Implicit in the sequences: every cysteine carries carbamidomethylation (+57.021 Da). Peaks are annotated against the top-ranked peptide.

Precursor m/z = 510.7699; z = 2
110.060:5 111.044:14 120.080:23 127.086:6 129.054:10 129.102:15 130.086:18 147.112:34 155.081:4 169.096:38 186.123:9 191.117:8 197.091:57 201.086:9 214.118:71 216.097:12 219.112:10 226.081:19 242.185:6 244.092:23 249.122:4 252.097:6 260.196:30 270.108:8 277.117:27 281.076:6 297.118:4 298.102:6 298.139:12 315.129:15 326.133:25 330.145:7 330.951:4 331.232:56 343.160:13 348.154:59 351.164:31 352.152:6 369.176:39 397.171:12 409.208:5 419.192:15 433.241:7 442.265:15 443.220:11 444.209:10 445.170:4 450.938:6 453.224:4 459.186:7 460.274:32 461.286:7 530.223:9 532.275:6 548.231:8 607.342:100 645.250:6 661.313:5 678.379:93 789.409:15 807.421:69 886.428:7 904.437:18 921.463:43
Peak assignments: y1 at 147.112; y2 at 260.196; y3 at 331.232; y4 at 460.274; y5 at 607.342; y6 at 678.379; y7 at 807.421; y8 at 921.463; b2 at 214.118; b3 at 343.160; y1-H2O at 129.102; y1-NH3 at 130.086; y2-H2O at 242.185; y4-H2O at 442.265; y7-H2O at 789.409; y8-NH3 at 904.437; b2-NH3 at 197.091; b3-NH3 at 326.133; b4-NH3 at 397.171; a2 at 186.123; AF-CO internal at 191.117; EA internal at 201.086; NE-CO internal at 216.097; AF internal at 219.112; NE-H2O internal at 226.081; NE internal at 244.092; FE-CO internal at 249.122; FE internal at 277.117; NEA-H2O internal at 297.118; NEA internal at 315.129; EAF-H2O internal at 330.145; EAF internal at 348.154; AFEA internal at 419.192; imm(F) at 120.080
What it could be:
1) VNEAFEALK, 99%
Modified residues: none
Chemical formula: C46H73N11O15
Precursor error: -3.4 ppm
Explained intensity: 76%
Bonds covered: 8 of 8
Precursor neutral mass: 1019.525 Da

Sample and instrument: Sample source (organism): Homo sapiens. The enzyme used for digestion was trypsin. Note that fragmentation was by HCD.